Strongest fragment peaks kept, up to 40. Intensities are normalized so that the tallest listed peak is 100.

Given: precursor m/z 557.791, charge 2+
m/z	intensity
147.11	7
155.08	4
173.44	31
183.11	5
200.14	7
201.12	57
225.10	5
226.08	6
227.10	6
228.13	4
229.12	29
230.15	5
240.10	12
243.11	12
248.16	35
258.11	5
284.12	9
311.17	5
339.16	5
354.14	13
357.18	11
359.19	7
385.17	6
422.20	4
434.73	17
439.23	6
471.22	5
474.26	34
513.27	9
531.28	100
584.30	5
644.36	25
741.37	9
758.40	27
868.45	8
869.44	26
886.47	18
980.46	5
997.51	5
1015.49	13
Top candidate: VEQNIGPETK (confident)
Molecular formula: C47H79N13O18
Intensity explained: 87%
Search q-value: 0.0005
Source protein: ATP-dependent DNA helicase PcrA (pcrA, Q18D66)
Protein positions: 70-79
Species: Clostridioides difficile
Order not fixed by the main ion series: P7-E8
Interpreted peaks:
mz,ion
147.11,y(1)+
248.16,y(2)+
474.26,y(4)+
531.28,y(5)+
644.36,y(6)+
758.40,y(7)+
886.47,y(8)+
1015.49,y(9)+
229.12,b(2)+
357.18,b(3)+
471.22,b(4)+
584.30,b(5)+
230.15,y(2)-H2O+
359.19,y(3)-H2O+
513.27,y(5)-H2O+
741.37,y(7)-NH3+
868.45,y(8)-H2O+
869.44,y(8)-NH3+
434.73,y(8)-H2O++
997.51,y(9)-H2O+
339.16,b(3)-H2O+
201.12,a(2)+
155.08,internal-GP
200.14,internal-NI-CO
227.10,internal-PE
228.13,internal-NI
240.10,internal-EQ-H2O
243.11,internal-QN
258.11,internal-EQ
284.12,internal-GPE
385.17,internal-GPET

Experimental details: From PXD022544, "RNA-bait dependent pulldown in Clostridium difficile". Organism(s): Clostridioides difficile 630. Sample conditions: strain: 630; material: cell lysate; extract: RNA-bait pull-down eluate (streptavidin beads). Proteins were cut into peptides with trypsin. Setup: Orbitrap Fusion, HCD.